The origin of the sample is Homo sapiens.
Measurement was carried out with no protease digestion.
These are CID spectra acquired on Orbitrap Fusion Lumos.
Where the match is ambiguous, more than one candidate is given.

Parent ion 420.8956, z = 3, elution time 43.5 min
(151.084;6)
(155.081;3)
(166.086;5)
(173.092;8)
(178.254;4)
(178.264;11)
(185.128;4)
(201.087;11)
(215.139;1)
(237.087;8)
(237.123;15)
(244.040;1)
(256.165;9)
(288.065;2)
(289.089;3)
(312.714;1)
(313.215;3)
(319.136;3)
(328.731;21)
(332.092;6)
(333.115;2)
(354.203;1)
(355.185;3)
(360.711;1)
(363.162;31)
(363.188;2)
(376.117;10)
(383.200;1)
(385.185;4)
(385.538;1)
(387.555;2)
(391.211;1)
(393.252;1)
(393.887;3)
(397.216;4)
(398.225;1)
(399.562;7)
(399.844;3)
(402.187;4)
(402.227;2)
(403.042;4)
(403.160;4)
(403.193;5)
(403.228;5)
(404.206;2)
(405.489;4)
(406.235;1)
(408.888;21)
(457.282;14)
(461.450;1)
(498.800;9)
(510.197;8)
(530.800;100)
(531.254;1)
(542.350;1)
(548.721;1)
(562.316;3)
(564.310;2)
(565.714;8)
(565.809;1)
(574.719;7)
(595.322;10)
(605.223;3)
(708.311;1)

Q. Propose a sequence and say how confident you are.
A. AEM(ox)QELRVRL, 0.99

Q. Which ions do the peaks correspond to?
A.
173.092	a2
201.087	b2
328.731	y5^2
354.203	y8^3
393.252	y6^2
397.216	y9^3
399.562	prec-CH4SO^3
457.282	y7^2
498.800	y8-CH4SO^2
530.800	y8^2
595.322	y9^2
605.223	b5